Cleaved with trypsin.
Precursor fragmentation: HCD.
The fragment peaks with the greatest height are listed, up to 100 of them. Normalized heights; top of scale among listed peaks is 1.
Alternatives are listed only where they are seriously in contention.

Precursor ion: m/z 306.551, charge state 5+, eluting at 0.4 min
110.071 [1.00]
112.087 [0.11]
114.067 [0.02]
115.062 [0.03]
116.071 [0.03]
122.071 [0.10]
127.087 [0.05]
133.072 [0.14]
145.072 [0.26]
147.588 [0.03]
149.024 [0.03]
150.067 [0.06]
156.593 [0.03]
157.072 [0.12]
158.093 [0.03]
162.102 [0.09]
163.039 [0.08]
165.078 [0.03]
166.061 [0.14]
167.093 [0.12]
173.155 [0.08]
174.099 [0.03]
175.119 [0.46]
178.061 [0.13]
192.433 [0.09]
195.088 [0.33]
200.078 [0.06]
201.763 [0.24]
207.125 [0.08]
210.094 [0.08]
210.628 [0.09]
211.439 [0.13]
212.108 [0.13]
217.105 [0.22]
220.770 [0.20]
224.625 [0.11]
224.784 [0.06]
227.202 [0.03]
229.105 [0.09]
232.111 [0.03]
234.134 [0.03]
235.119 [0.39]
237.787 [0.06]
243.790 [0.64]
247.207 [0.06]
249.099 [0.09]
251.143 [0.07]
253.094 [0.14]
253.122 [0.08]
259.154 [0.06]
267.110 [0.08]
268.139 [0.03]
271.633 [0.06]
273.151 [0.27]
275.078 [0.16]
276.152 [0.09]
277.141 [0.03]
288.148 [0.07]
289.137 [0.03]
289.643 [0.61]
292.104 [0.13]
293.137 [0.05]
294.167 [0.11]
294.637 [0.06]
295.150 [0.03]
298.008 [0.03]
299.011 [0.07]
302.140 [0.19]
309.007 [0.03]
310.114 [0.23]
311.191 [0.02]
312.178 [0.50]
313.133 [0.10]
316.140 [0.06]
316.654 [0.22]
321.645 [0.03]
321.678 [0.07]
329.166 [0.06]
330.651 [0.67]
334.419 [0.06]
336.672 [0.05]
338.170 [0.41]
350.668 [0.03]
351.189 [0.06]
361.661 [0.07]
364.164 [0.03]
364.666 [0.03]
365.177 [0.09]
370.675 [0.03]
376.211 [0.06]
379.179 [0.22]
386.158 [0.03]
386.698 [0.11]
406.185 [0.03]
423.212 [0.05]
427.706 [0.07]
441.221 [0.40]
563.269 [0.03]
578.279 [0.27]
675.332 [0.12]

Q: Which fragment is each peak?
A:
- 175.119: y1 +R
- 312.178: y2 +H
- 156.593: y2^2+
- 441.221: y3 +E
- 578.279: y4 +H
- 289.643: y4^2+
- 675.332: y5 +P
- 338.170: y5^2+
- 386.698: y6^2+ +P
- 195.088: b2 +GH
- 310.114: b3 +D
- 302.140: b5^2+ +HR
- 201.763: b5^3+
- 330.651: b6^2+ +G
- 220.770: b6^3+
- 379.179: b7^2+ +P
- 253.122: b7^3+
- 427.706: b8^2+ +P
- 158.093: y1-NH3
- 294.167: y2-H2O
- 295.150: y2-NH3
- 423.212: y3-H2O
- 212.108: y3-H2O^2+
- 329.166: y5-H2O^2+
- 292.104: b3-H2O
- 293.137: b5-H2O^2+
- 321.645: b6-H2O^2+
- 167.093: a2
- 207.125: int. PH-CO
- 235.119: int. PH
- 249.099: int. HE-H2O
- 253.094: int. HD
- 267.110: int. HE
- 351.189: int. HRG
- 364.164: int. PHE
- 110.071: H immonium
- 112.087: R-NH3 immonium

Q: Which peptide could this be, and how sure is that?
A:
* GHDHRGPPPHEHR - 99%

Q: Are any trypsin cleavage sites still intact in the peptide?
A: The count is 1, after R5.

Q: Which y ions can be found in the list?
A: y1, y2, y3, y4, y5 and y6.